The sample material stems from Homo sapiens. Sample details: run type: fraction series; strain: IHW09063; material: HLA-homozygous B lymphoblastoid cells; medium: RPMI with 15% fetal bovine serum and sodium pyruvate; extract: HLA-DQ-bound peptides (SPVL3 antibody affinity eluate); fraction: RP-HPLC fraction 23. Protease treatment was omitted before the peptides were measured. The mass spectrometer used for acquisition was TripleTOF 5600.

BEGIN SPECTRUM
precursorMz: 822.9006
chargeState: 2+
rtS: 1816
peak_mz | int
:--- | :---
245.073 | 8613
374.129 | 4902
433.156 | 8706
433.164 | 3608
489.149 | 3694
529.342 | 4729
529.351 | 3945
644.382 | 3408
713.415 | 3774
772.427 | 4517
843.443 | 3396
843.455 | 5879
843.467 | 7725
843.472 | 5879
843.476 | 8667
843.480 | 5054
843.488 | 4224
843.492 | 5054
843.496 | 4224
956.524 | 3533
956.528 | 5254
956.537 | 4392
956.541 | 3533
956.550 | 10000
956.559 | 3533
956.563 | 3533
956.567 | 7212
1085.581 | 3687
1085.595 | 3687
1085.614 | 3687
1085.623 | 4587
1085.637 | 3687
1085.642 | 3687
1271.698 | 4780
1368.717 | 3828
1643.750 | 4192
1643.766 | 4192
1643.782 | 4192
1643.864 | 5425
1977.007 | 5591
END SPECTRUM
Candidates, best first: {"DEEWELAQDQLIR": "confident, 99%"}
Modifications: none
Elemental formula: C71H109N19O26
Cleavages seen: 8 of 12
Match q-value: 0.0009
Protein match: Polypeptide N-acetylgalactosaminyltransferase 6 (GALNT6, Q8NCL4)
Location: 578-590
Organism: Homo sapiens
Precursor neutral mass: 1643.787 Da
What each peak is:
y4	529.342
y5 +D	644.382
y6 +Q	772.427
y7 +A	843.467
y8 +L	956.550
y9 +E	1085.595
y10 +W	1271.698
b2 +DE	245.073
b3 +E	374.129